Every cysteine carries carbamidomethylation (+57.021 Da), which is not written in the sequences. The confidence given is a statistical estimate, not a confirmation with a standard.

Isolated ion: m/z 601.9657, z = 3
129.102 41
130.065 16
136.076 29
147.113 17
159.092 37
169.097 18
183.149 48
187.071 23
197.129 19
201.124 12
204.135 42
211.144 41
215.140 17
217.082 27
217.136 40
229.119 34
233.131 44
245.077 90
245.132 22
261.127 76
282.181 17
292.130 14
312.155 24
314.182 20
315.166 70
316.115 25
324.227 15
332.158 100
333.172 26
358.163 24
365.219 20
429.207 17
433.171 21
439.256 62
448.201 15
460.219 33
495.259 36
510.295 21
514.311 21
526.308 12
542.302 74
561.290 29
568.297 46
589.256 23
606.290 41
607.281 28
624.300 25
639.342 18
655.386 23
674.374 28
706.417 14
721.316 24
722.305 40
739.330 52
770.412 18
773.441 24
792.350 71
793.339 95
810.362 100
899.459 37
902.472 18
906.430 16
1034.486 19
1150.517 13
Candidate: no confident match
Measured neutral mass: 1802.875 Da

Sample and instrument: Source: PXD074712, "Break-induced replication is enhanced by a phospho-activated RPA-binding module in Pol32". Organisms in this study: Escherichia coli and Saccharomyces cerevisiae. Experimental condition: material: recombinant Trx-Pol32 RBM (aa 248-264) fusion protein expressed in E. coli; treatment: in vitro kinase reaction with TAP-tagged Rim11. The proteins were cleaved with trypsin. MS instrument: Orbitrap Exploris 480 | fragmentation: HCD.